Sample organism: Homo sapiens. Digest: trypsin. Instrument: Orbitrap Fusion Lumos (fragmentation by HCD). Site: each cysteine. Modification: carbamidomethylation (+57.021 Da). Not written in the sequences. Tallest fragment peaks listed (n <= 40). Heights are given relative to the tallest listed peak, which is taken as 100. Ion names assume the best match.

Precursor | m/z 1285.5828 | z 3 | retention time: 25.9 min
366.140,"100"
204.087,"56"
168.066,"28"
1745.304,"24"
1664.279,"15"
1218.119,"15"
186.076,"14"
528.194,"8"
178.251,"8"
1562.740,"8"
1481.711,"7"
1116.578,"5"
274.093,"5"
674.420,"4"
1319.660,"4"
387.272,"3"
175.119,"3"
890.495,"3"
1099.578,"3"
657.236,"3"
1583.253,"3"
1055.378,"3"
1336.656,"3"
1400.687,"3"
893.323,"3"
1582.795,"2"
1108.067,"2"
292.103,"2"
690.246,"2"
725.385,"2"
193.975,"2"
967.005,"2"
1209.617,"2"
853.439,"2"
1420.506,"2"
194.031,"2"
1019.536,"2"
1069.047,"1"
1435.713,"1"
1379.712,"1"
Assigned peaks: HexHexNAc at 366.140, HexNAc at 204.087, HexNAc-2H2O at 168.066, Y1^2 at 1218.119, HexNAc-H2O at 186.076, Hex2HexNAc at 528.194, Y5^2 at 1562.740, Y4^2 at 1481.711, Y0^2 at 1116.578, y6 at 674.420, Y2^2 at 1319.660, y3 at 387.272, y1 at 175.119, y8 at 890.495, b10 at 1099.578, Y3^2 at 1400.687, b7 at 725.385, y17^2 at 967.005, b8 at 853.439, y9 at 1019.536, y12 at 1379.712
Suggested sequence: LDAPTNLQFVNETDSTVLVR plus an N-glycan near 1623 Da; its composition is open
Probability correct: 90%